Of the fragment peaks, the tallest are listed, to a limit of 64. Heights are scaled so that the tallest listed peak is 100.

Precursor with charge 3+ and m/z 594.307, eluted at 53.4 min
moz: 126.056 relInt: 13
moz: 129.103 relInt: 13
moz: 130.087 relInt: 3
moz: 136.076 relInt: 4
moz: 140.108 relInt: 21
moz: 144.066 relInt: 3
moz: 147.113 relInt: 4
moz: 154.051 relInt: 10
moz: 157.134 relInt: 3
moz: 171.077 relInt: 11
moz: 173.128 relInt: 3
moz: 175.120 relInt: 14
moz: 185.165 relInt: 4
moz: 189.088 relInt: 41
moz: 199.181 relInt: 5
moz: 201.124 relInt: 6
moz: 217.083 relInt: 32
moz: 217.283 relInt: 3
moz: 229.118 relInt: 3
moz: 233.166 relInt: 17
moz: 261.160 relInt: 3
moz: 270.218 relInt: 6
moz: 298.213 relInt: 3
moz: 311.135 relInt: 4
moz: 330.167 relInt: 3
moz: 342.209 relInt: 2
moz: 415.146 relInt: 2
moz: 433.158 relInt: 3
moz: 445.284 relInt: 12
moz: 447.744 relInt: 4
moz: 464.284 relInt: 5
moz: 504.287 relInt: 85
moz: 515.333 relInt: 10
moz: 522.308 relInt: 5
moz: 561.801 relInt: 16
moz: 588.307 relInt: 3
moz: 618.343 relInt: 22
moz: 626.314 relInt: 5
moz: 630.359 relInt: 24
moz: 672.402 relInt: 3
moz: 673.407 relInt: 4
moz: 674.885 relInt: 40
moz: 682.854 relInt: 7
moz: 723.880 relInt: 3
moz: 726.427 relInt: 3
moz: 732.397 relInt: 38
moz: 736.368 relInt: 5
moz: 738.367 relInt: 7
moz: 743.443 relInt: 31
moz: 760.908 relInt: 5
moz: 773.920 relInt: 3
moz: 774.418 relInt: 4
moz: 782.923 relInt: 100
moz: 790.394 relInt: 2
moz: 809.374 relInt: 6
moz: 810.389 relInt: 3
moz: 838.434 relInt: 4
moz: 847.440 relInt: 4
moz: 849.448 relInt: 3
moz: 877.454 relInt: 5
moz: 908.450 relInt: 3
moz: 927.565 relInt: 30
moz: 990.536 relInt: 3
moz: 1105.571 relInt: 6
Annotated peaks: 175.120 y1+ +R; 522.308 y3+ +YK[+56.0262]; 447.744 y6++ +RSE; 504.287 y7++ +I; 561.801 y8++ +D; 618.343 y9++ +L; 674.885 y10++ +L; 732.397 y11++ +D; 782.923 y12++ +T; 847.440 y13++ +E; 217.083 b2+ +SE; 433.158 b4+ +TD; 877.454 y6-NH3+; 990.536 y7-NH3+; 1105.571 y8-NH3+; 723.880 y11-NH3++; 773.920 y12-H2O++; 838.434 y13-H2O++; 415.146 b4-H2O+; 189.088 a2+; 588.307 parent-H2O+++; 201.124 int DL-CO; 229.118 int DL; 330.167 int TDL; 136.076 Imm-Y; 774.418 y12-H2O++ M+1
Peptide matches: {"SETDLLDIRSEYK[+56.0262]R": "90%"}
Modified residues: propionylation on K13
Theoretical neutral mass: 1779.9003 Da
Matched intensity: 60%
Bond coverage: 10 of 13
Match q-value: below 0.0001
Source protein: Annexin A11 (ANXA11, P50995)
Protein positions: 462-475
Organism: Homo sapiens
Residues the ladder does not order: R9-E11, Y12-K13

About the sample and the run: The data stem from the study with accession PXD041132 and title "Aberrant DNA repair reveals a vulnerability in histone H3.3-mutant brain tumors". This one is from Homo sapiens. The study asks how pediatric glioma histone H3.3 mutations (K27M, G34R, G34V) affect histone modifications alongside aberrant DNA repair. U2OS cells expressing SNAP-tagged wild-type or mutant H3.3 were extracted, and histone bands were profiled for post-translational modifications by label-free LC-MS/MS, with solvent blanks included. Total extracts run on SDS-PAGE; histone and SNAP-H3.3 bands excised, propionylated, trypsin digested, C8 StageTip cleaned; C18 nanoLC 50-min gradient, Q Exactive HF DDA top10. The sample: strain: U2OS; material: cells (histone gel bands from total extract). Digestion was done with trypsin. Fragment spectra were generated by HCD and measured on Q Exactive HF.